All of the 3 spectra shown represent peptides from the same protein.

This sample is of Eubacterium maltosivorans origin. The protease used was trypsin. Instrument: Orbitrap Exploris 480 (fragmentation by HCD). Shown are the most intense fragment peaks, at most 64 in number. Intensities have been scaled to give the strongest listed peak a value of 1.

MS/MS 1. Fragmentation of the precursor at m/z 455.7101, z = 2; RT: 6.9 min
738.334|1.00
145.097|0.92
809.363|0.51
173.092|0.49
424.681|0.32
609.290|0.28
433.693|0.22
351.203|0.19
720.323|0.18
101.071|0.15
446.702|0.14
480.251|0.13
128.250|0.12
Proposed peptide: TAEEEGFK
Match confidence: 0.99
Annotation: {"a2": 145.097, "b2": 173.092, "y3": 351.203, "precursor-H2O^2+": 446.702, "y4": 480.251, "y5": 609.290, "y6-H2O": 720.323, "y6": 738.334, "y7": 809.363}

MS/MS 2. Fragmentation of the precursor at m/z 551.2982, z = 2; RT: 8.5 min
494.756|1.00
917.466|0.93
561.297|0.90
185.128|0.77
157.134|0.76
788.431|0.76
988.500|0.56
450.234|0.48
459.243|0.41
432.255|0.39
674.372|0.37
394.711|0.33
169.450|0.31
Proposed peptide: LAENIEKER
Match confidence: 0.99
Annotation: {"a2": 157.134, "b2": 185.128, "y6^2+": 394.711, "y3": 432.255, "y7-H2O^2+": 450.234, "y7^2+": 459.243, "y8^2+": 494.756, "y4": 561.297, "y5": 674.372, "y6": 788.431, "y7": 917.466, "y8": 988.500}

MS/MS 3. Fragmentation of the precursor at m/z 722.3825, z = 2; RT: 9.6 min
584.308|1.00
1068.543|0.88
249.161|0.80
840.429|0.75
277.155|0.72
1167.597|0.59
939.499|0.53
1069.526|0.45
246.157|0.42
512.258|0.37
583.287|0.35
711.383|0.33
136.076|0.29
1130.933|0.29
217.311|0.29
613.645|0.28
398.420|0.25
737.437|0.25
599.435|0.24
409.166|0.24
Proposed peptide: YIVEVEKAHEAR
Match confidence: 0.99
Annotation: {"imm Y": 136.076, "y2": 246.157, "a2": 249.161, "b2": 277.155, "y4": 512.258, "y5": 583.287, "y10^2+": 584.308, "y6": 711.383, "y7": 840.429, "y8": 939.499, "y9": 1068.543, "y10": 1167.597}

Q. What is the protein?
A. Rubrerythrin family protein (CPZ25_011190, A0A4P9C8N2).

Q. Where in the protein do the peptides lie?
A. TAEEEGFK (116-123), YIVEVEKAHEAR (131-142), LAENIEKER (146-154).

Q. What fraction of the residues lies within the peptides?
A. 15%, that is 29 of 199 residues.